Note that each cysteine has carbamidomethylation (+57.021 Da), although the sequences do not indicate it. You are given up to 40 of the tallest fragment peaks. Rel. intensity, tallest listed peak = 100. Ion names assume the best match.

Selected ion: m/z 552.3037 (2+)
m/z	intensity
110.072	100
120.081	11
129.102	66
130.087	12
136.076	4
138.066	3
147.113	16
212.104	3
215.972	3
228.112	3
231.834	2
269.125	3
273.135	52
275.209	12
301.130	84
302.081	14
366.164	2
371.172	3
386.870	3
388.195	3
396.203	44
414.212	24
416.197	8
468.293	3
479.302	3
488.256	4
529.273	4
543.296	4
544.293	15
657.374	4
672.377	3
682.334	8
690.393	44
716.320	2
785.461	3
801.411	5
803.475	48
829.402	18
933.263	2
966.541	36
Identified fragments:
- y1, 147.113
- y2, 275.209
- y4, 479.302
- y6, 690.393
- y7, 803.475
- y8, 966.541
- b2, 301.130
- b3, 414.212
- b6, 682.334
- b7, 829.402
- y1-H2O, 129.102
- y1-NH3, 130.087
- b3-H2O, 396.203
- a2, 273.135
- precursor-H2O++, 543.296
- internal-PN, 212.104
- internal-PNG, 269.125
- imm H, 110.072
- imm F, 120.081
- imm Y, 136.076
Best match: HYLPNGFKK (prob. 99%)
PTMs: none
Monoisotopic mass: 1102.5924 Da
Error: +0.4 ppm
Intensity explained: 87%
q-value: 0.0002
Precursor neutral mass: 1102.593 Da

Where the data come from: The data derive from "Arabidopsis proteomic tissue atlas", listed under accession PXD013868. Origin (species): Arabidopsis thaliana. Atlas of the proteome and phosphoproteome of 30 tissues of Arabidopsis thaliana Col-0, with protein complex profiling by size-exclusion chromatography in leaf, flower and root, and a seed protein chase experiment with cycloheximide or MG132 over 8 to 24 h. Each sample was deeply fractionated offline, so runs are fractions of samples. Sample conditions: strain: Columbia-0; genotype: wild type. Proteolytic enzyme: trypsin. Mass spectrometer: Q Exactive HF. Fragmentation method: HCD.